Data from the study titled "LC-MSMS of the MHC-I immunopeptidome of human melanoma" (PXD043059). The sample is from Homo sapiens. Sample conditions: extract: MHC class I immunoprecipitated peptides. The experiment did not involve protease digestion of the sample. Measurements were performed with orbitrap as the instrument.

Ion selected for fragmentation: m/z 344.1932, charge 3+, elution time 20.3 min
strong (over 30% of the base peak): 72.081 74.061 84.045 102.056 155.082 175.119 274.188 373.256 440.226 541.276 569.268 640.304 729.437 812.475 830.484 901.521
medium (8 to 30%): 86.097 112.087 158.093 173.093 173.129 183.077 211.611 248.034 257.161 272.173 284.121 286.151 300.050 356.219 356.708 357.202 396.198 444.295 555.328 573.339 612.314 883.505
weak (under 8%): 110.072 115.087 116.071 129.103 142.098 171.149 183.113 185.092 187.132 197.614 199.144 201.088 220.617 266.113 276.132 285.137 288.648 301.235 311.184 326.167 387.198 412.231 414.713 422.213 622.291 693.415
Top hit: EATREAVVR (very strong)
Chemical formula: C42H75N15O15; Theoretical neutral mass: 1029.5567 Da; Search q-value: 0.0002; Protein: Copine-1 (CPNE1, Q99829); Species: Homo sapiens; Neutral mass: 1029.558 Da
Peaks accounted for:
72.081,imm V
74.061,imm T
84.045,imm E-H2O
102.056,a1
112.087,imm R-NH3
158.093,y1-NH3
171.149,internal-VV-CO
173.093,a2
175.119,y1
183.077,b2-H2O
187.132,y3++
199.144,internal-VV
201.088,b2
220.617,b4-H2O++
257.161,y2-NH3
274.188,y2
284.121,b3-H2O
285.137,b5-H2O++
286.151,internal-RE
356.219,y6-H2O++
356.708,y6-NH3++
373.256,y3
387.198,internal-TRE
440.226,b4-H2O
444.295,y4
555.328,y5-H2O
569.268,b5-H2O
573.339,y5
640.304,b6-H2O
729.437,y6
812.475,y7-H2O
830.484,y7
883.505,y8-H2O
901.521,y8